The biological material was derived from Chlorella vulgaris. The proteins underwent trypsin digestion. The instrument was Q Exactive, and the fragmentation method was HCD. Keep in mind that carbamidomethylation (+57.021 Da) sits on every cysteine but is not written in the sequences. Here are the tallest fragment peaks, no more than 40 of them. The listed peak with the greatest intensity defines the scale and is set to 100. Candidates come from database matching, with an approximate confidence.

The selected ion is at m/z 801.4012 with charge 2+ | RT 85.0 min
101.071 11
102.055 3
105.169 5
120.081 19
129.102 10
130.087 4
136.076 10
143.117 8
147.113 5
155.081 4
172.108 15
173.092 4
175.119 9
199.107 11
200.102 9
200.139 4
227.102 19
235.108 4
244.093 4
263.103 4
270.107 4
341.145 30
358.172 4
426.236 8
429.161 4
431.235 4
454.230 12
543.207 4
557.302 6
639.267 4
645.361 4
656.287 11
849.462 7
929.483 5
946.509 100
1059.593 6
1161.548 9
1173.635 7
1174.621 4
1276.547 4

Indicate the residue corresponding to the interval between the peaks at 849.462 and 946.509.
The gap comes to 97.047. The residue that fits is proline (P), residue mass 97.053.

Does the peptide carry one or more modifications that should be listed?
Nope.

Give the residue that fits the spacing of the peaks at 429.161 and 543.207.
A difference of 114.046 is observed; it matches asparagine (N), residue mass 114.043.

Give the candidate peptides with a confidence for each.
SDPENLPGFTIQQR
Chance of being right: 99%

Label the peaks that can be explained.
imm(Q) = 101.071 | imm(E) = 102.055 | imm(F) = 120.081 | internal PG = 155.081 | y1 = 175.119 | internal PE-CO = 199.107 | internal PE = 227.102 | internal EN = 244.093 | internal PEN = 341.145 | b4 = 429.161 | y3 = 431.235 | internal PENL = 454.230 | b5 = 543.207 | b6-NH3 = 639.267 | y5 = 645.361 | b6 = 656.287 | y7 = 849.462 | y8-NH3 = 929.483 | y8 = 946.509 | y9 = 1059.593 | y10 = 1173.635

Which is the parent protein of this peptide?
NodB homology domain-containing protein (D9Q98_004537, A0A9D4TQ89), residues 223 to 236.

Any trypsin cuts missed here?
No missed cleavages.